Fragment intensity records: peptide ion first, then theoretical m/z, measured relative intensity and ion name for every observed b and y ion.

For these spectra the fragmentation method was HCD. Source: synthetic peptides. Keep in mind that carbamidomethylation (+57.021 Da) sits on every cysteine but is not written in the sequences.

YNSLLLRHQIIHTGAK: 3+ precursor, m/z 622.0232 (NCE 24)
[147.113,17] <y1>, [278.114,28] <b2>, [365.146,9] <b3>, [376.219,6] <y4>, [499.283,6] <b8(2+)>, [502.785,5] <y9(2+)>,
[513.278,6] <y5>, [563.312,16] <b9(2+)>, [580.836,15] <y10(2+)>, [619.854,11] <b10(2+)>, [626.362,10] <y6>, [637.378,31] <y11(2+)>,
[693.920,42] <y12(2+)>, [739.446,7] <y7>, [744.925,3] <b12(2+)>, [750.462,22] <y13(2+)>, [793.978,100] <y14(2+)>, [851.000,31] <y15(2+)>,
[859.478,18] <b15(2+)>, [997.558,3] <b8>

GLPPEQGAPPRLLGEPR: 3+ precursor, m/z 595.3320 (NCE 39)
[171.113,12] <b2>, [175.119,24] <y1>, [268.166,2] <b3>, [272.172,100] <y2>, [458.236,4] <y4>, [469.283,2] <y8(2+)>,
[517.809,18] <y9(2+)>, [553.327,4] <y10(2+)>, [571.320,2] <y5>, [581.838,26] <y11(2+)>, [607.338,2] <b12(2+)>, [645.867,41] <y12(2+)>,
[684.404,6] <y6>, [710.389,35] <y13(2+)>, [758.915,77] <y14(2+)>, [807.442,16] <y15(2+)>, [1034.611,2] <y9>

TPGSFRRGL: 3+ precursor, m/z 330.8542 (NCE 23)
[132.102,1] <y1>, [199.108,1] <b2>, [324.701,1] <y5(2+)>, [345.224,1] <y3>, [368.217,3] <y6(2+)>, [396.727,41] <y7(2+)>,
[401.720,1] <b7(2+)>, [445.254,100] <y8(2+)>

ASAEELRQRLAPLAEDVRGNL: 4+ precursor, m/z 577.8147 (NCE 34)
[132.102,54] <y1>, [159.076,18] <b2>, [409.226,10] <b11(3+)>, [459.267,15] <y4>, [521.275,12] <b9(2+)>, [542.293,11] <y10(2+)>,
[558.336,55] <y5>, [577.817,70] <b10(2+)>, [613.336,98] <b11(2+)>, [650.701,6] <y17(3+)>, [661.862,5] <b12(2+)>, [669.364,11] <b18(3+)>,
[673.363,56] <y6>, [688.371,10] <b19(3+)>, [693.715,8] <y18(3+)>, [712.404,11] <y13(2+)>, [717.394,57] <y19(3+)>, [718.404,100] <b13(2+)>,
[726.386,36] <b20(3+)>, [746.405,32] <y20(3+)>, [753.923,57] <b14(2+)>, [802.405,36] <y7>, [818.444,14] <b15(2+)>, [854.484,18] <y15(2+)>,
[873.442,20] <y8>, [875.958,29] <b16(2+)>, [986.527,6] <y9>

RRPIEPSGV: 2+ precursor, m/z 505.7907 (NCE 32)
[118.086,14] <y1>, [175.108,28] <y2>, [262.140,15] <y3>, [262.177,4] <b4(2+)>, [313.210,28] <b2>, [326.698,100] <b5(2+)>,
[359.193,86] <y4>, [375.224,17] <b6(2+)>, [418.741,23] <b7(2+)>, [427.740,2] <y8(2+)>, [447.251,32] <b8(2+)>, [523.346,8] <b4>,
[652.389,27] <b5>, [698.372,16] <y7>, [836.474,2] <b7>, [854.473,6] <y8>

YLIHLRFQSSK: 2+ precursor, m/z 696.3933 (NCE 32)
[147.113,25] <y1>, [234.145,23] <y2>, [277.155,88] <b2>, [321.177,28] <y3>, [390.239,3] <b3>, [449.235,5] <y4>,
[501.778,94] <y8(2+)>, [527.298,23] <b4>, [536.309,15] <b8(2+)>, [558.320,99] <y9(2+)>, [579.825,18] <b9(2+)>, [596.304,12] <y5>,
[614.862,38] <y10(2+)>, [623.341,13] <b10(2+)>, [640.382,8] <b5>, [752.405,36] <y6>, [796.483,13] <b6>, [865.489,66] <y7>,
[943.551,5] <b7>, [1002.548,100] <y8>, [1071.610,18] <b8>, [1115.632,50] <y9>, [1158.642,10] <b9>, [1228.716,4] <y10>,
[1245.674,6] <b10>

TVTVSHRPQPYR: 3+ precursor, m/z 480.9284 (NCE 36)
[175.119,100] <y1>, [201.123,89] <b2>, [408.727,10] <y6(2+)>, [435.235,10] <y3>, [477.257,12] <y7(2+)>, [520.773,55] <y8(2+)>,
[570.307,32] <y9(2+)>, [620.831,71] <y10(2+)>, [660.346,70] <y5>, [670.365,11] <y11(2+)>

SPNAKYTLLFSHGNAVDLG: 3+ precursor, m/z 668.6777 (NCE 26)
[185.092,4] <b2>, [189.123,16] <y2>, [299.135,2] <b3>, [304.150,3] <y3>, [370.172,4] <b4>, [494.777,2] <b9(2+)>,
[498.267,2] <b5>, [680.356,4] <b12(2+)>, [708.867,2] <b13(2+)>, [765.889,9] <b14(2+)>, [801.407,34] <b15(2+)>, [850.941,16] <b16(2+)>,
[875.462,6] <b8>, [908.455,100] <b17(2+)>, [988.546,3] <b9>, [1135.615,2] <b10>

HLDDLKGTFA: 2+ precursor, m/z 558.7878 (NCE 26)
[237.123,32] <y2>, [251.150,97] <b2>, [366.177,12] <b3>, [440.730,26] <b8(2+)>, [481.204,29] <b4>, [514.264,41] <b9(2+)>,
[594.288,37] <b5>, [636.372,27] <y6>, [722.383,21] <b6>, [751.398,12] <y7>, [779.405,14] <b7>, [866.425,100] <y8>,
[880.452,13] <b8>, [979.509,52] <y9>

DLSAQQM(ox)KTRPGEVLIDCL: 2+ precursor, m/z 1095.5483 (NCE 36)
[229.118,100] <b2>, [292.133,82] <y2>, [316.150,82] <b3>, [387.187,31] <b4>, [407.159,31] <y3>, [515.246,22] <b5>,
[520.244,8] <y4>, [633.328,12] <y5>, [1015.513,11] <y9>, [1171.614,13] <y10>, [1272.662,16] <y11>

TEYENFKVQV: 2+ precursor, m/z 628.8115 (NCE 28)
[118.086,6] <y1>, [231.098,100] <b2>, [246.145,12] <y2>, [345.213,5] <y3>, [394.161,16] <b3>, [473.308,19] <y4>,
[506.243,1] <b8(2+)>, [513.766,11] <y8(2+)>, [523.203,5] <b4>, [570.272,4] <b9(2+)>, [578.288,1] <y9(2+)>, [620.377,16] <y5>,
[637.246,3] <b5>, [734.420,35] <y6>, [784.315,10] <b6>, [863.462,29] <y7>, [912.410,4] <b7>, [1011.478,20] <b8>,
[1026.526,67] <y8>, [1139.537,5] <b9>, [1155.568,2] <y9>

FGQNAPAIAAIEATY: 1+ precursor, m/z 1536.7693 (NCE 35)
[182.081,2] <y1>, [205.097,8] <b2>, [333.156,44] <b3>, [447.199,25] <b4>, [518.236,100] <b5>, [615.289,17] <b6>,
[667.330,3] <y6>, [686.326,29] <b7>, [738.367,2] <y7>, [799.410,29] <b8>, [870.447,20] <b9>, [941.484,14] <b10>,
[1019.541,2] <y10>, [1054.568,3] <b11>

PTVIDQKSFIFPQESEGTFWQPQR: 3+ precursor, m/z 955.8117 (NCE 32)
[175.119,23] <y1>, [199.108,26] <b2>, [298.176,35] <b3>, [303.178,3] <y2>, [400.230,100] <y3>, [411.260,13] <b4>,
[508.774,3] <b9(2+)>, [526.287,18] <b5>, [528.289,31] <y4>, [654.346,11] <b6>, [687.377,3] <b12(2+)>, [714.368,38] <y5>,
[751.406,8] <b13(2+)>, [782.441,8] <b7>, [795.371,39] <y13(2+)>, [861.437,27] <y6>, [868.905,11] <y14(2+)>, [923.965,6] <b16(2+)>,
[962.484,16] <y7>, [1016.541,13] <b9>, [1019.506,52] <y8>, [1129.625,22] <b10>, [1148.548,19] <y9>, [1235.580,41] <y10>,
[1276.694,28] <b11>, [1364.623,31] <y11>, [1492.682,11] <y12>, [1589.734,36] <y13>, [1736.803,8] <y14>